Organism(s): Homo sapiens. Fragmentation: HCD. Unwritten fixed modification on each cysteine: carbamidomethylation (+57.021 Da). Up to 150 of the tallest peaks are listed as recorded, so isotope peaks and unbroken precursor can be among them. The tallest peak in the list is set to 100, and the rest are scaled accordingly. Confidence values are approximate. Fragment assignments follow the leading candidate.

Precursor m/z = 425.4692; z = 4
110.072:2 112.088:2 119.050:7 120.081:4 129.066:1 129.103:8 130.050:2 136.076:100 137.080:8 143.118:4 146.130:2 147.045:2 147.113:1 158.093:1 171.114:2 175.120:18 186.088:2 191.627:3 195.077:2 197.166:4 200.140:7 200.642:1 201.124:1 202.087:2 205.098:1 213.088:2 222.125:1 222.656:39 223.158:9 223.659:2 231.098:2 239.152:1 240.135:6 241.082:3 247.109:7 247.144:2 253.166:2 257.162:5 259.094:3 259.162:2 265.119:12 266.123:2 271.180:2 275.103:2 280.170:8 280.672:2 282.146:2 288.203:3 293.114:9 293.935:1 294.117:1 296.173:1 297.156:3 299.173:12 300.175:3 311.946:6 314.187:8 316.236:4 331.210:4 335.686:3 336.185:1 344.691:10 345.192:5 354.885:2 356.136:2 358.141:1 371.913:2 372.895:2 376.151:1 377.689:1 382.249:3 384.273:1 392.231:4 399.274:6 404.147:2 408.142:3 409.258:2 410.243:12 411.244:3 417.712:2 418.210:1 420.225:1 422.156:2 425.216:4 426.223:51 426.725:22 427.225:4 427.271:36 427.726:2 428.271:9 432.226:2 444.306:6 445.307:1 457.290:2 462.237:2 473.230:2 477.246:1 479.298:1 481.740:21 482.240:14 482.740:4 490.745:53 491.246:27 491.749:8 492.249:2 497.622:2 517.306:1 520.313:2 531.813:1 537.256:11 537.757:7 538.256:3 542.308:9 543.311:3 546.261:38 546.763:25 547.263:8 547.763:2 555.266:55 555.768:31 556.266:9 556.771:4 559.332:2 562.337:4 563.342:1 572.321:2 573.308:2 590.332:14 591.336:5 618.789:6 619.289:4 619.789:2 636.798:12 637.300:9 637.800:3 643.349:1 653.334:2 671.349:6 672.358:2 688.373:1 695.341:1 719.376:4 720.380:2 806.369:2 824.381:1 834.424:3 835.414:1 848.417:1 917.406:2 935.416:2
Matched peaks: immonium R-NH3 at 112.088; b2-H2O^2+ at 120.081; immonium Y at 136.076; immonium Y 13C at 137.080; GI-CO internal at 143.118; y1-NH3 at 158.093; GI internal at 171.114; y1 at 175.120; QG internal at 186.088; y3^2+ at 222.656; y3^2+ 13C at 223.158; y3^2+ 13C2 at 223.659; EE-CO internal at 231.098; b2-H2O at 239.152; b2-NH3 at 240.135; EE-H2O internal at 241.082; b2 at 257.162; EE internal at 259.094; YE-CO internal at 265.119; YE-CO internal 13C at 266.123; YE-H2O internal at 275.103; y4^2+ at 280.170; y4^2+ 13C at 280.672; YE internal at 293.114; YE internal 13C at 294.117; b3-H2O at 296.173; b3-NH3 at 297.156; QGI internal at 299.173; QGI internal 13C at 300.175; b3 at 314.187; y5-H2O^2+ at 335.686; y5-H2O^2+ 13C at 336.185; y5^2+ at 344.691; y5^2+ 13C at 345.192; a4 at 399.274; YEE-H2O internal at 404.147; YED internal at 408.142; b4-H2O at 409.258; b4-NH3 at 410.243; b4-NH3 13C at 411.244; y6-NH3^2+ at 417.712; y6-NH3^2+ 13C at 418.210; YEE internal at 422.156; b4 at 427.271; b4 13C at 428.271; y3 at 444.306; y3 13C at 445.307; QGIY internal at 462.237; y7-H2O^2+ at 481.740; y7-H2O^2+ 13C at 482.240; y7-H2O^2+ 13C2 at 482.740; y7^2+ at 490.745; y7^2+ 13C at 491.246; y7^2+ 13C2 at 491.749; y7^2+ 13C3 at 492.249; y4-NH3 at 542.308; y4-NH3 13C at 543.311; y8-H2O^2+ at 546.261; y8-H2O^2+ 13C at 546.763; y8-H2O^2+ 13C2 at 547.263; y8-H2O^2+ 13C3 at 547.763; y8^2+ at 555.266; y8^2+ 13C at 555.768; y8^2+ 13C2 at 556.266; y8^2+ 13C3 at 556.771; y4 at 559.332; a5 at 562.337; a5 13C at 563.342; b5-H2O at 572.321; b5-NH3 at 573.308; b5 at 590.332; b5 13C at 591.336; y9^2+ at 636.798; y9^2+ 13C at 637.300; y9^2+ 13C2 at 637.800; y5-NH3 at 671.349; y5-NH3 13C at 672.358; y5 at 688.373; b6 at 719.376; b6 13C at 720.380; b7 at 848.417
Peptide call: KQGIYEEYEDIRR (high)
Theoretical neutral mass: 1697.8373 Da; Protein match: Tyrosine-protein phosphatase non-receptor type 9 (PTPN9, P43378); Species: Homo sapiens; Measured neutral mass: 1697.848 Da